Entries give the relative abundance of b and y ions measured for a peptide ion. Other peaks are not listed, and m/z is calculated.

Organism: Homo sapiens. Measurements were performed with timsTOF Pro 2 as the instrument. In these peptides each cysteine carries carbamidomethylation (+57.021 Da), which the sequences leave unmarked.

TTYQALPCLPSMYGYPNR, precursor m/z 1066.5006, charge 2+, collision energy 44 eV
366.166 | 37% <b3>
386.215 | 59% <y3>
494.225 | 76% <b4>
549.278 | 78% <y4>
565.262 | 59% <b5>
606.299 | 32% <y5>
678.346 | 100% <b6>
769.363 | 28% <y6>
900.403 | 34% <y7>
935.429 | 55% <b8>
1048.513 | 28% <b9>
1084.488 | 34% <y9>
1197.572 | 13% <y10>
1454.656 | 16% <y12>
1567.740 | 24% <y13>

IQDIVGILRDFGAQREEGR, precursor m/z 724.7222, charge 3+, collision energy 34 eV
357.177 | 5% <b3>
361.183 | 28% <y3>
387.696 | 54% <y6^2+>
451.726 | 10% <y8^2+>
470.261 | 28% <b4>
525.260 | 100% <y9^2+>
569.329 | 12% <b5>
582.773 | 20% <y10^2+>
773.908 | 12% <y13^2+>
906.492 | 23% <b16^2+>
908.495 | 27% <y16^2+>
966.008 | 11% <y17^2+>
971.013 | 18% <b17^2+>
1030.038 | 10% <y18^2+>
1049.512 | 23% <y9>
1123.647 | 16% <b10>

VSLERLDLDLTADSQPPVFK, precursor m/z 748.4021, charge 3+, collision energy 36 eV
294.181 | 9% <y2>
401.727 | 19% <y7^2+>
407.227 | 12% <b7^2+>
429.234 | 9% <b4>
490.302 | 21% <y4>
521.282 | 16% <b9^2+>
585.336 | 10% <b5>
587.355 | 100% <y5>
601.824 | 14% <y11^2+>
628.348 | 18% <b11^2+>
698.420 | 4% <b6>
715.414 | 13% <y6>
721.380 | 3% <b13^2+>
764.896 | 8% <b14^2+>
802.446 | 22% <y7>
813.446 | 4% <b7>
917.473 | 48% <y8>
926.531 | 7% <b8>
972.507 | 8% <y17^2+>
975.513 | 17% <b18^2+>
988.510 | 17% <y9>
1029.049 | 18% <y18^2+>
1041.557 | 40% <b9>
1072.565 | 9% <y19^2+>
1089.557 | 19% <y10>
1154.642 | 12% <b10>
1202.642 | 8% <y11>
1255.689 | 13% <b11>
1326.726 | 12% <b12>
1441.753 | 4% <b13>
1658.864 | 10% <y15>

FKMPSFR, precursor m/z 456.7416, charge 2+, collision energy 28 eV
276.171 | 44% <b2>
322.187 | 10% <y2>
407.211 | 46% <b3>
409.219 | 53% <y3>
506.272 | 100% <y4>
591.296 | 50% <b5>
637.313 | 41% <y5>
765.408 | 14% <y6>

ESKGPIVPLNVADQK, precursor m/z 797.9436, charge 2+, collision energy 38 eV
275.171 | 55% <y2>
345.177 | 35% <b3>
390.198 | 44% <y3>
402.198 | 56% <b4>
461.235 | 56% <y4>
499.251 | 38% <b5>
560.304 | 69% <y5>
612.335 | 49% <b6>
674.347 | 63% <y6>
711.404 | 37% <b7>
787.431 | 51% <y7>
884.484 | 100% <y8>
921.540 | 11% <b9>
983.552 | 25% <y9>
1035.583 | 23% <b10>
1096.636 | 11% <y10>
1134.652 | 12% <b11>
1193.689 | 44% <y11>
1250.710 | 43% <y12>
1320.716 | 13% <b13>
1448.774 | 24% <b14>

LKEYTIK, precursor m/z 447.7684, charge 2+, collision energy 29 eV
242.186 | 63% <b2>
260.197 | 40% <y2>
361.245 | 37% <y3>
371.229 | 67% <b3>
524.308 | 23% <y4>
534.292 | 20% <b4>
635.340 | 24% <b5>
653.350 | 85% <y5>
748.424 | 20% <b6>
781.445 | 100% <y6>

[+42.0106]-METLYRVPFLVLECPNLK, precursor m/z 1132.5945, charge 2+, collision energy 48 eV
404.149 | 97% <b3>
471.293 | 100% <y4>
631.323 | 17% <y5>
836.397 | 19% <b6>
873.450 | 17% <y7>
935.466 | 90% <b7>
1085.602 | 68% <y9>
1292.671 | 53% <b10>
1391.739 | 59% <b11>

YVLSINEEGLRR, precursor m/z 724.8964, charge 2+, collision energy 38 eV
263.139 | 36% <b2>
376.223 | 100% <b3>
463.255 | 69% <b4>
501.326 | 39% <y4>
630.368 | 15% <y5>
759.411 | 70% <y6>
873.454 | 15% <y7>
986.538 | 31% <y8>
1073.570 | 42% <y9>
1186.654 | 31% <y10>
1274.674 | 78% <b11>

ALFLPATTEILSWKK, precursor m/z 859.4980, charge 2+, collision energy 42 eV
185.128 | 29% <b2>
275.208 | 30% <y2>
332.197 | 100% <b3>
445.281 | 27% <b4>
461.287 | 18% <y3>
542.334 | 15% <b5>
548.319 | 19% <y4>
613.371 | 4% <b6>
661.403 | 18% <y5>
714.419 | 9% <b7>
774.487 | 9% <y6>
903.530 | 17% <y7>
1004.578 | 4% <y8>
1057.593 | 18% <b10>
1105.625 | 8% <y9>
1170.677 | 14% <b11>
1176.662 | 18% <y10>
1273.715 | 74% <y11>
1386.799 | 4% <y12>
1533.868 | 11% <y13>

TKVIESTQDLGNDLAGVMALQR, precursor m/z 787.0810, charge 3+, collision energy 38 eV
303.178 | 9% <y2>
329.218 | 19% <b3>
416.262 | 36% <y3>
442.302 | 23% <b4>
479.779 | 10% <y9^2+>
487.299 | 39% <y4>
501.759 | 26% <b9^2+>
558.301 | 5% <b10^2+>
571.345 | 30% <b5>
586.812 | 12% <b11^2+>
618.339 | 88% <y5>
622.824 | 29% <y12^2+>
643.833 | 16% <b12^2+>
658.377 | 25% <b6>
701.346 | 26% <b13^2+>
717.408 | 15% <y6>
736.880 | 32% <y14^2+>
759.425 | 5% <b7>
774.429 | 100% <y7>
793.407 | 5% <b15^2+>
845.466 | 53% <y8>
851.433 | 20% <y16^2+>
887.483 | 25% <b8>
958.550 | 17% <y9>
972.491 | 11% <b19^2+>
1002.510 | 19% <b9>
1073.577 | 6% <y10>
1115.594 | 27% <b10>
1172.616 | 19% <b11>
1244.642 | 11% <y12>
1401.686 | 17% <b13>
1642.828 | 5% <b16>

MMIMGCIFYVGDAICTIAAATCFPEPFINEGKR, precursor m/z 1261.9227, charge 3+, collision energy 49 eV
263.088 | 20% <b2>
376.172 | 45% <b3>
724.265 | 57% <b6>
797.888 | 96% <y13^2+>
837.349 | 63% <b7>
868.925 | 94% <y15^2+>
984.417 | 20% <b8>
1147.481 | 100% <b9>
1186.621 | 20% <y10>
1241.099 | 22% <y22^2+>
1269.609 | 90% <y23^2+>
1319.144 | 75% <y24^2+>
1400.675 | 53% <y25^2+>
1474.209 | 41% <y26^2+>
1530.752 | 49% <y27^2+>